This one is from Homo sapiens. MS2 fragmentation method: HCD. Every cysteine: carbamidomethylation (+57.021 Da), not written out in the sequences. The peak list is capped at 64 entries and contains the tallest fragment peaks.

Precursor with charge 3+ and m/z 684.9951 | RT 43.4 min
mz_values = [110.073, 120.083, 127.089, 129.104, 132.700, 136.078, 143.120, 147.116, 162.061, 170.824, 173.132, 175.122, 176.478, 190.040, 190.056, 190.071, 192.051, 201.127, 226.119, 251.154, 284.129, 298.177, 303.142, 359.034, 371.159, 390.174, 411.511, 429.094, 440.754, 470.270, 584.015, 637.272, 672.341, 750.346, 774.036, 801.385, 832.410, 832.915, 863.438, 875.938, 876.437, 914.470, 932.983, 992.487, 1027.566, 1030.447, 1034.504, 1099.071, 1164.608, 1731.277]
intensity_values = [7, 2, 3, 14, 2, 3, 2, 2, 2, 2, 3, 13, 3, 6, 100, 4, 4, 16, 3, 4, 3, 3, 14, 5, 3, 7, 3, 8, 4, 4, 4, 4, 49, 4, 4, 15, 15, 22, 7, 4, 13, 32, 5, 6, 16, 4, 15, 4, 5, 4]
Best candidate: [Acetyl]-M[Oxidation]LSPGESEHLLEPAEAER
ID confidence: 90%
Modifications: acetylation on the N-terminus and oxidation on M1; Elemental formula: C86H137N23O33S; Precursor mass error: +8.0 ppm; Intensity explained: 64%; Bond coverage: 8 of 17; Protein's organism: Homo sapiens; Residues whose order the peaks leave open: P4-E8, H9-L10, P13-E17
Interpreted peaks:
| m/z | ion |
|---|---|
| 110.073 | imm. H |
| 162.061 | a1 |
| 173.132 | internal LS-28 |
| 175.122 | y1 |
| 190.056 | b1 |
| 201.127 | internal LS |
| 251.154 | internal HL |
| 284.129 | internal PGE |
| 303.142 | b2 |
| 371.159 | internal SPGE |
| 390.174 | b3 |
| 672.341 | y6 |
| 801.385 | y7 |
| 832.410 | y15(2+) |
| 832.915 | y15(2+) M+1 |
| 914.470 | y8 |
| 1164.608 | y10 |